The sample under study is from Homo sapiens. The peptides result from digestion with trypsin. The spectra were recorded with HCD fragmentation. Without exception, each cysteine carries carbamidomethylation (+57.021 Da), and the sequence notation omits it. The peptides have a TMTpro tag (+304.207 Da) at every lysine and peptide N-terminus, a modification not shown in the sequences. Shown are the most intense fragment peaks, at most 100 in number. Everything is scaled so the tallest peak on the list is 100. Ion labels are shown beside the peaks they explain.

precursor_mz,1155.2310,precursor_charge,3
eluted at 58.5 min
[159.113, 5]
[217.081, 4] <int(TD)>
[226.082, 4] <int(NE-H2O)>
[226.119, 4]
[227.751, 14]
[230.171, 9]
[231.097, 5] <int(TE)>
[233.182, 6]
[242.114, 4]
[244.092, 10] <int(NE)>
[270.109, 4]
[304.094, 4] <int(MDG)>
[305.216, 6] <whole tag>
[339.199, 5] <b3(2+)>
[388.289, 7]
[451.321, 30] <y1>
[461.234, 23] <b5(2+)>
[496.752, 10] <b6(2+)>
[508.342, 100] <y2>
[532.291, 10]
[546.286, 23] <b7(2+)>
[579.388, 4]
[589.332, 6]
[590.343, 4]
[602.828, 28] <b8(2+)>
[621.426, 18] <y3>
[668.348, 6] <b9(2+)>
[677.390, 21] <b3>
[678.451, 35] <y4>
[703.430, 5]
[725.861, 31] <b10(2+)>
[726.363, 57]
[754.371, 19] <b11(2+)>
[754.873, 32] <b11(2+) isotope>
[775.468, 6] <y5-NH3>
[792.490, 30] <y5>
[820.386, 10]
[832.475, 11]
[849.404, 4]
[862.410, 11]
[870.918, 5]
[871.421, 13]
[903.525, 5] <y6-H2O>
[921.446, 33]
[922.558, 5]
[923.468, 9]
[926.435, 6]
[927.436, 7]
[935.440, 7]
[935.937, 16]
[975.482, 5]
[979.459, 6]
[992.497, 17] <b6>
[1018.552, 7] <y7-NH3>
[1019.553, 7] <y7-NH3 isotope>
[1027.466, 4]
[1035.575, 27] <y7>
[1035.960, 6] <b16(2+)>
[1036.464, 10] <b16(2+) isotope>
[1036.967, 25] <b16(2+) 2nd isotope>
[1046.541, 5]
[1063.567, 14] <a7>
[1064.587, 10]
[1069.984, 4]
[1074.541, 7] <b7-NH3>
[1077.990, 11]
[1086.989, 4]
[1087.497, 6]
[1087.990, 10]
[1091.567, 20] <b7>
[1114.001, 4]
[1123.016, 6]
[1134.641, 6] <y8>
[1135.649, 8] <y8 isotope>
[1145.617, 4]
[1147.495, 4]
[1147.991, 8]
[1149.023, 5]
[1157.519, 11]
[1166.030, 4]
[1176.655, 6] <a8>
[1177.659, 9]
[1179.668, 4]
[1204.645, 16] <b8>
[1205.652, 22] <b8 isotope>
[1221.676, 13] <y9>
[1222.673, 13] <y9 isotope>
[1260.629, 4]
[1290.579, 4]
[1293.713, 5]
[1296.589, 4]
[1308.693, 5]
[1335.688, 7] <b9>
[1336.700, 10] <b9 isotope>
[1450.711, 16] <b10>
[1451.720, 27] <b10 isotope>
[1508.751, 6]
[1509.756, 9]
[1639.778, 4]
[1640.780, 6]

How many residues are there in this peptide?
The peptide is 27 residues long.

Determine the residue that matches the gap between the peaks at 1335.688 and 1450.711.
The two peaks differ by 115.023; this matches aspartate (D), residue mass 115.027.

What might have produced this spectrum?
RTDEDAVLMDGMTESDTASVNENGLGK (confident, 99%)